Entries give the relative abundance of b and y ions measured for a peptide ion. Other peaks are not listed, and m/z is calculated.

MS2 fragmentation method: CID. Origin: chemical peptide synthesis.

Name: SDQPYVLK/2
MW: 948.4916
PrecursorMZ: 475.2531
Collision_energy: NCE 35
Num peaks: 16
147.113 3 y1+
203.066 19 b2+
260.197 17 y2+
261.668 1 y4++
331.125 20 b3+
359.265 4 y3+
374.224 34 y6++
428.178 1 b4+
431.737 4 y7++
522.329 3 y4+
591.241 2 b5+
619.381 100 y5+
690.309 8 b6+
747.440 43 y6+
803.393 9 b7+
862.467 1 y7+

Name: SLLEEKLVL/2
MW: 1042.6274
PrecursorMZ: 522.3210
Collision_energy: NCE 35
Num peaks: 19
201.123 18 b2+
231.170 13 y2+
301.200 1 y5++
314.207 11 b3+
344.254 1 y3+
407.239 6 b7++
422.263 28 y7++
443.250 43 b4+
456.774 76 b8++
472.349 6 y4+
478.805 2 y8++
572.293 7 b5+
601.392 17 y5+
700.388 6 b6+
730.435 31 y6+
813.472 51 b7+
843.519 48 y7+
912.540 100 b8+
956.603 1 y8+

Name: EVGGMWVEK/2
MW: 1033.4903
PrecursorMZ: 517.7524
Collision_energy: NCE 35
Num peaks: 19
147.113 4 y1+
229.118 10 b2+
276.155 27 y2+
281.155 1 y4++
286.140 1 b3+
343.161 3 b4+
346.675 2 y5++
375.186 38 y6++
375.224 38 y3+
403.697 42 y7++
474.202 2 b5+
561.303 100 y4+
660.281 3 b6+
692.344 33 y5+
749.365 7 y6+
759.349 2 b7+
806.387 57 y7+
888.392 12 b8+
905.455 4 y8+

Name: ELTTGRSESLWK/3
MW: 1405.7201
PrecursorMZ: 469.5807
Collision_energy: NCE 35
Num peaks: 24
147.113 1 y1+
167.100 1 y2++
223.642 1 y3++
243.134 1 b2+
267.158 4 y4++
331.679 1 y5++
333.192 3 y2+
344.182 1 b3+
373.196 1 b7++
375.195 2 y6++
437.717 1 b8++
445.229 3 b4+
446.276 3 y3+
453.246 7 y7++
481.756 100 y8++
502.251 1 b5+
532.280 68 y9++
533.308 30 y4+
537.775 1 b10++
582.804 40 y10++
630.815 1 b11++
658.352 1 b6+
662.351 3 y5+
749.383 4 y6+

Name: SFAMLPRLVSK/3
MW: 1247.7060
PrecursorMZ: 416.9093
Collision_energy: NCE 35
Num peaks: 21
147.113 1 y1+
167.110 1 y3++
234.145 1 y2+
235.108 11 b2+
306.145 2 b3+
333.213 1 y3+
350.229 1 y6++
406.771 2 y7++
437.185 1 b4+
446.297 1 y4+
458.757 1 b8++
472.292 6 y8++
507.810 100 y9++
508.292 100 b9++
550.269 1 b5+
581.344 2 y10++
602.398 1 y5+
647.322 1 b6+
699.451 1 y6+
803.423 1 b7+
812.535 1 y7+

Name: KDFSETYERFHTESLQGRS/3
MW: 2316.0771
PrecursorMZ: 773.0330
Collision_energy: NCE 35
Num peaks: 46
244.129 2 b2+
262.151 1 y2+
304.140 1 b5++
319.172 1 y3+
324.177 1 y6++
391.198 3 b3+
436.195 1 b7++
439.222 1 y8++
447.231 3 y4+
478.230 1 b4+
507.752 2 y9++
560.315 3 y5+
578.767 2 b9++
581.286 2 y10++
607.272 3 b5+
647.347 13 y6+
652.301 3 b10++
659.337 18 y11++
708.320 6 b6+
720.831 25 b11++
723.858 7 y12++
776.390 1 y7+
805.390 13 y13++
835.876 6 b13++
855.913 39 y14++
871.383 2 b7+
877.437 18 y8+
879.392 4 b14++
920.435 20 y15++
935.934 2 b15++
963.951 42 y16++
999.963 7 b16++
1000.426 7 b8+
1014.496 4 y9+
1028.474 14 b17++
1037.485 76 y17++
1094.998 100 y18++
1106.525 1 b18++
1156.527 1 b9+
1161.565 3 y10+
1303.595 2 b10+
1317.666 1 y11+
1440.654 1 b11+
1446.708 1 y12+
1609.772 1 y13+
1757.777 1 b14+

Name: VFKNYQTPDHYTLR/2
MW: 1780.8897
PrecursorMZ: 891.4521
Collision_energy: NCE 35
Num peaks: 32
288.203 1 y2+
375.239 2 b3+
389.251 9 y3+
441.229 1 b7++
451.230 1 y7++
489.282 12 b4+
547.269 1 b9++
552.314 13 y4+
565.783 1 y9++
647.315 1 y10++
652.345 12 b5+
689.373 100 y5+
697.330 1 b11++
704.336 11 y11++
768.384 45 y12++
780.404 13 b6+
804.396 5 b13++
804.400 5 y6+
841.918 6 y13++
881.452 19 b7+
901.453 63 y7+
978.504 1 b8+
1002.500 51 y8+
1093.531 36 b9+
1130.559 28 y9+
1230.590 6 b10+
1293.622 29 y10+
1393.654 6 b11+
1407.665 23 y11+
1494.701 2 b12+
1535.760 2 y12+
1607.785 5 b13+

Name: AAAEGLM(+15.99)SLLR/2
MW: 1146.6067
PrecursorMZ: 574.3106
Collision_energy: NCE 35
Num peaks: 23
175.119 7 y1+
214.119 7 b3+
288.203 28 y2+
318.181 1 y5++
343.161 16 b4+
400.183 5 b5+
401.287 9 y3+
403.234 3 y7++
467.755 17 y8++
488.319 35 y4+
503.273 100 y9++
513.267 16 b6+
538.792 8 y10++
635.354 45 y5+
660.302 15 b7+
747.334 4 b8+
748.439 18 y6+
805.460 85 y7+
860.418 17 b9+
934.503 21 y8+
973.502 18 b10+
1005.540 11 y9+
1076.577 1 y10+

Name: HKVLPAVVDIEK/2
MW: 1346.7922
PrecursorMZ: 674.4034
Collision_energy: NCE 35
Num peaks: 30
266.161 17 b2+
276.155 4 y2+
323.705 3 b6++
365.230 14 b3+
373.240 2 b7++
387.224 1 y7++
389.239 6 y3+
422.774 3 b8++
435.750 1 y8++
478.314 22 b4+
480.287 7 b9++
492.292 7 y9++
504.266 5 y4+
536.829 2 b10++
575.366 6 b5+
601.351 14 b11++
603.335 9 y5+
605.874 29 y11++
646.404 11 b6+
702.403 1 y6+
745.472 6 b7+
773.440 4 y7+
844.540 6 b8+
870.493 60 y8+
959.567 13 b9+
983.577 52 y9+
1072.651 9 b10+
1082.646 100 y10+
1201.694 18 b11+
1210.741 5 y11+

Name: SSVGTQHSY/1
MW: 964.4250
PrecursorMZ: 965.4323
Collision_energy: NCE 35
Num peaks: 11
331.161 1 b4+
406.172 44 y3+
432.209 1 b5+
534.231 6 y4+
560.267 4 b6+
635.278 15 y5+
692.300 42 y6+
697.326 73 b7+
784.358 100 b8+
791.368 40 y7+
878.400 4 y8+

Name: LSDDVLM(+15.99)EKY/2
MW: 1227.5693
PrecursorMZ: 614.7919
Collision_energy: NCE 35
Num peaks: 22
182.081 8 y1+
201.123 12 b2+
310.176 19 y2+
316.150 6 b3+
350.173 1 y5++
431.177 23 b4+
439.219 23 y3+
457.220 1 y7++
514.734 6 y8++
524.255 27 b9++
530.246 57 b5+
558.250 8 y9++
586.254 71 y4+
643.330 36 b6+
699.338 100 y5+
790.365 23 b7+
798.407 31 y6+
913.434 22 y7+
919.408 34 b8+
1028.460 71 y8+
1047.503 43 b9+
1115.493 30 y9+

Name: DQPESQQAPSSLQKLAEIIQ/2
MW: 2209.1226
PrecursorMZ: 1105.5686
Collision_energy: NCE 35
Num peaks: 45
341.146 1 b3+
373.245 1 y3+
470.188 1 b4+
502.287 2 y4+
557.220 1 b5+
573.324 1 y5+
615.359 1 y11++
685.279 1 b6+
686.408 1 y6+
699.404 1 y13++
763.433 1 y14++
813.337 3 b7+
814.503 4 y7+
819.410 2 b15++
827.462 1 y15++
854.929 11 b16++
870.978 1 y16++
884.374 16 b8+
919.450 23 b17++
935.499 1 y17++
942.562 2 y8+
975.992 100 b18++
981.427 1 b9+
984.026 45 y18++
1032.534 78 b19++
1048.055 2 y19++
1055.646 3 y9+
1068.459 6 b10+
1142.678 2 y10+
1155.491 1 b11+
1229.710 1 y11+
1268.575 2 b12+
1326.763 25 y12+
1396.634 4 b13+
1397.800 9 y13+
1524.729 2 b14+
1525.858 3 y14+
1637.813 5 b15+
1653.917 1 y15+
1708.850 7 b16+
1740.949 2 y16+
1837.893 7 b17+
1869.992 1 y17+
1950.977 5 b18+
1967.044 1 y18+